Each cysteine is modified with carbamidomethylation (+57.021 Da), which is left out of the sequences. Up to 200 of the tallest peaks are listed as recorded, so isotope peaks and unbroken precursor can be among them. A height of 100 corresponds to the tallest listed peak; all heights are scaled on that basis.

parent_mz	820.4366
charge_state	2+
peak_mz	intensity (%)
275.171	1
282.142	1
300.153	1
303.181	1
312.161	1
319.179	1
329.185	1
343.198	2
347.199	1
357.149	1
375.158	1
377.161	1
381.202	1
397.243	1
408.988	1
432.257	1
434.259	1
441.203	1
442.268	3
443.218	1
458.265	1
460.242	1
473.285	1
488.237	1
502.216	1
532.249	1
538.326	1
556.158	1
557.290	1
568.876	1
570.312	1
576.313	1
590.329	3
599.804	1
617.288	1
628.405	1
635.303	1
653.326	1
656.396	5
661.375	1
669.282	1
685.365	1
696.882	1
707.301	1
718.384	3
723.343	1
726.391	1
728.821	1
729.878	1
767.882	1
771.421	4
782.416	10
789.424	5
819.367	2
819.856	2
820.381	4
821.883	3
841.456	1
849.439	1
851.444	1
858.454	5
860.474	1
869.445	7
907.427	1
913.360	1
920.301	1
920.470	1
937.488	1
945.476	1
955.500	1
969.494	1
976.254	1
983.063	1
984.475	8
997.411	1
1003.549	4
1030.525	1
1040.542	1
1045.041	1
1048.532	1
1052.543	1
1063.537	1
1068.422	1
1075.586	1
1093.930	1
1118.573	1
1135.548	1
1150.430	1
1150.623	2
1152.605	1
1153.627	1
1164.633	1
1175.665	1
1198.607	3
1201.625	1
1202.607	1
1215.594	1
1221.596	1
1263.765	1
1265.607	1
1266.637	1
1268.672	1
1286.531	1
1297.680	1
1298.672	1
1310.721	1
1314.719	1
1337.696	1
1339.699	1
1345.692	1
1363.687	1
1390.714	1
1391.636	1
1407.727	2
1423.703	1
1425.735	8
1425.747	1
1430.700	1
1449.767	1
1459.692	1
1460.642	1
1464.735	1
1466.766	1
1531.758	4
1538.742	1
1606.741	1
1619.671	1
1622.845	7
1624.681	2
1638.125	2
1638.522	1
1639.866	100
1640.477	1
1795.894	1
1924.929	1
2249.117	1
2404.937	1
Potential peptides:
* TLQVK[+86.0368]DSPPDVAGAR, 0.90
Molecular formula: C70H118N20O25; Calculated mass: 1638.8577 Da; Explained intensity: 65%; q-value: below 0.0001; Protein match: Probable arginine--tRNA ligase, mitochondrial (Rars2, Q3U186)
Annotation: precursor = 1639.866 | y8 = 782.416 | y13 = 1425.735 | y10 = 984.475 | y9 = 869.445 | b7 = 858.454 | b5 = 656.396 | b6 = 771.421 | y11 = 1198.607 | b4 = 442.268 | y13-H2O = 1407.727 | b3 = 343.198 | y7 = 685.365 | y12 = 1297.680 | y9-H2O = 851.444 | y3 = 303.181 | y5 = 473.285 | a5 = 628.405 | QVK[+86.0368]D internal = 557.290 | y11^2 = 599.804 | b8 = 955.500 | b8-H2O = 937.488 | b12 = 1337.696

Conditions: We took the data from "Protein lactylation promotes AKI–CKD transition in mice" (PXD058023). Taxon: Mus musculus. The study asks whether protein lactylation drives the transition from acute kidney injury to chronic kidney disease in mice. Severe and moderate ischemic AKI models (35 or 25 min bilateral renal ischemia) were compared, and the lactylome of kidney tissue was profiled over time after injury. Sample details: material: kidney. The digesting enzyme was trypsin. Mass spectrometer used: timsTOF Pro. These are deconvoluted peaks, so an ion of higher charge, the precursor included, can appear at its 1+ m/z.